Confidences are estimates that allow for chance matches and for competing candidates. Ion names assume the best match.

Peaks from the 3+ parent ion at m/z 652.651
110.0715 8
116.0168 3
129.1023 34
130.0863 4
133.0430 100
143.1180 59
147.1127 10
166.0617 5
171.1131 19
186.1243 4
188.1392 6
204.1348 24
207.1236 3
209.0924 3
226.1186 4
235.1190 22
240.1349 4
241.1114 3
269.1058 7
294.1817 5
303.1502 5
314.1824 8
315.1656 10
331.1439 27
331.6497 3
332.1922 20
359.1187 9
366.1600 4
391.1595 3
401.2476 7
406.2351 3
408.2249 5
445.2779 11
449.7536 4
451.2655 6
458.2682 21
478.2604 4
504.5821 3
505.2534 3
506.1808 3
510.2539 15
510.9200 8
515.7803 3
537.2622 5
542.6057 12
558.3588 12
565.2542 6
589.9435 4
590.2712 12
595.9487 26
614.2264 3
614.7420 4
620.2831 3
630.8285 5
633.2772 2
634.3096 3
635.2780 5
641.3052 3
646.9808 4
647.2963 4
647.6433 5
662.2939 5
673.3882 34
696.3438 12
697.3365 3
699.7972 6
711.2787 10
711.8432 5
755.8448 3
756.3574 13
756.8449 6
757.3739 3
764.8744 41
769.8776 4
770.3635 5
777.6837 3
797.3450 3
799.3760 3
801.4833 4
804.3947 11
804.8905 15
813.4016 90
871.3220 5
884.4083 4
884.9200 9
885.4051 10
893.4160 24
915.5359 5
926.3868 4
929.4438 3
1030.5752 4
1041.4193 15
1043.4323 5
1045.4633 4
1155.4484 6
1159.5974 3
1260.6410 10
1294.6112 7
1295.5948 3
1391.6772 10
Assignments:
147.1127	y1 +K
204.1348	y2 +G
332.1922	y3 +Q
445.2779	y4 +I
558.3588	y5 +L
673.3882	y6 +D
801.4833	y7 +K
401.2476	y7^2
915.5359	y8 +N
458.2682	y8^2
515.7803	y9^2 +D
1159.5974	y10 +E
1260.6410	y11 +T
630.8285	y11^2
1391.6772	y12 +M
696.3438	y12^2
764.8744	y13^2 +H
813.4016	y14^2 +P
542.6057	y14^3
893.4160	y15^2 +C(+57.02)
595.9487	y15^3
171.1131	b2 +GL
331.1439	b3 +C(+57.02)
565.2542	b5 +PH
797.3450	b7 +MT
926.3868	b8 +E
1041.4193	b9 +D
1155.4484	b10 +N
699.7972	b12^2 +KD
129.1023	y1-H2O
130.0863	y1-NH3
186.1243	y2-H2O
314.1824	y3-H2O
315.1656	y3-NH3
449.7536	y8-NH3^2
756.3574	y13-NH3^2
804.3947	y14-H2O^2
804.8905	y14-NH3^2
884.4083	y15-H2O^2
633.2772	b11-H2O^2
143.1180	a2
303.1502	a3
537.2622	a5
646.9808	parent-NH3^3
207.1236	int. PH-CO
235.1190	int. PH
241.1114	int. HM-CO
269.1058	int. HM
359.1187	int. EDN
366.1600	int. PHM
711.2787	int. PHMTED
110.0715	imm. H
133.0430	imm. C(cam)
Call: GLC(+57.02)PHMTEDNKDLIQGK (99%)
Mods: carbamidomethylation on C3
Elemental formula: C81H134N24O28S2
Monoisotopic mass: 1954.9241 Da
Bond coverage: 15 of 16
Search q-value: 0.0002
Taxon: Mus musculus
Measured neutral mass: 1954.931 Da
Specificity: one end was not made by the enzyme
Order not fixed by the main ion series: G1-L2

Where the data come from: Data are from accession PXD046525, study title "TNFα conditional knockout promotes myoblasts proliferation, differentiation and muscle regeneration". The sample was taken from Mus musculus. Conditions of this sample: material: primary myoblasts; genotype: floxed control (Tnf flox); time: 2 days differentiation; extract: cytoplasmic protein fraction. Digestion was done with trypsin. Mass spectrometer: Orbitrap Exploris 480. Fragmentation method: HCD.